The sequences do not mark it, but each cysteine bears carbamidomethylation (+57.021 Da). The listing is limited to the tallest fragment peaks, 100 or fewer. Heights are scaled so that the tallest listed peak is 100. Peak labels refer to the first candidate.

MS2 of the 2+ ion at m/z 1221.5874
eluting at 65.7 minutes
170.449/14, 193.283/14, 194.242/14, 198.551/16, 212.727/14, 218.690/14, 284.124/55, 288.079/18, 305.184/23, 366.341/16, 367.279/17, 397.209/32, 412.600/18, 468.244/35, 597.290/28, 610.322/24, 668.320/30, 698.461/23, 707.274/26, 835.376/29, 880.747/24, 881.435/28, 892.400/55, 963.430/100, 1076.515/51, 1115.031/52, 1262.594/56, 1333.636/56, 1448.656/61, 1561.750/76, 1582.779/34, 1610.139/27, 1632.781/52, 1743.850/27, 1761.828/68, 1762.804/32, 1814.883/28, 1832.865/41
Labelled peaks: {"305.184": "y3", "707.274": "y7", "835.376": "y8", "892.400": "y9", "963.430": "y10", "1076.515": "y11", "1262.594": "y12", "1333.636": "y13", "1448.656": "y14", "1561.750": "y15", "1632.781": "y16", "1761.828": "y17", "1832.865": "y18", "1115.031": "y22^2", "610.322": "b7", "881.435": "b10", "1814.883": "y18-18", "284.124": "int. PAD", "397.209": "int. PADL", "468.244": "int. PADLA", "597.290": "int. PADLAE"}
First choice: AAAPADLAEAIDAWIAGKDDGDASK [good]
Modified residues: none
Calculated monoisotopic mass: 2441.1710 Da
Precursor error: -4.4 ppm
Explained intensity: 73%
Bonds covered: 14 of 24
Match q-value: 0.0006
Protein: Pyruvate:ferredoxin oxidoreductase (nifJ, E6MEU9)
Residues whose order the peaks leave open: P4-L7, D19-D22, A23-K25

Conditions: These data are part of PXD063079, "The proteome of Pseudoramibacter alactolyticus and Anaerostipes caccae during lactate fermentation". The study covers Anaerostipes caccae and Pseudoramibacter alactolyticus. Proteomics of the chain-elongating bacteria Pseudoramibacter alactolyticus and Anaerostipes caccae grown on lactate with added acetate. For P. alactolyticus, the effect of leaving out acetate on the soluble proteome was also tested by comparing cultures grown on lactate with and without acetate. Digestion: trypsin. MS/MS on Q Exactive, fragmentation by HCD.